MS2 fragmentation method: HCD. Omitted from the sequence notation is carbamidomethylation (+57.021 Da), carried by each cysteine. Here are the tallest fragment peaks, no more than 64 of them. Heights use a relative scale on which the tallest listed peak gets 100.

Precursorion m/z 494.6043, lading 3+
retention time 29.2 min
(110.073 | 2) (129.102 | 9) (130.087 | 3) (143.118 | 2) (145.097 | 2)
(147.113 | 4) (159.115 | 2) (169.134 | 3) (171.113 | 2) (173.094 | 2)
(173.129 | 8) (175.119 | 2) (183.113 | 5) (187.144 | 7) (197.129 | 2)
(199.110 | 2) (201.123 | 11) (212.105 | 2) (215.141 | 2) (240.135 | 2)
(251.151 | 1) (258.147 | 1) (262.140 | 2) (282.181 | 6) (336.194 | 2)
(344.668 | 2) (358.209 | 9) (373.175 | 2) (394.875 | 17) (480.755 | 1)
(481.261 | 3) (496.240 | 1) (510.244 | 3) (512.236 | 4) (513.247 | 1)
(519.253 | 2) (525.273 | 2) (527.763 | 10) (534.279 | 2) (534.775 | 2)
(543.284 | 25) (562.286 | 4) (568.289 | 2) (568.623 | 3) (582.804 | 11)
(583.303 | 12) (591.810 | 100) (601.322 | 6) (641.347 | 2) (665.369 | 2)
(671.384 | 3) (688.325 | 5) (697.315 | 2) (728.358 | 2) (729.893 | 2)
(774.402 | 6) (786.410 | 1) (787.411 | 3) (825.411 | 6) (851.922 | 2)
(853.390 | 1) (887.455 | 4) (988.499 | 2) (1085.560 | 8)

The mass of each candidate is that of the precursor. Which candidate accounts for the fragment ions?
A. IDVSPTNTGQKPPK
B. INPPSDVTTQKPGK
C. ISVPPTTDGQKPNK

It's C: ISVPPTTDGQKPNK. Per candidate, the matched b and y ions number 2 for A, 2 for B and 12 for C.

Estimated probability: 99%
Identified fragments: 129.102 y1-H2O, 130.087 y1-NH3, 147.113 y1, 169.134 internal VP-CO, 171.113 internal PT-CO, 173.129 a2, 183.113 b2-H2O, 197.129 internal VP, 199.110 internal PT, 201.123 b2, 212.105 internal PN, 282.181 b3-H2O, 336.194 y6++, 358.209 y3, 394.875 y11+++, 512.236 internal PPTTD, 534.279 y10-H2O++, 534.775 y10-NH3++, 543.284 y10++, 582.804 y11-H2O++, 583.303 y11-H2O++ isotope, 591.810 y11++, 641.347 y12++, 671.384 y6, 786.410 y7, 887.455 y8, 988.499 y9, 1085.560 y10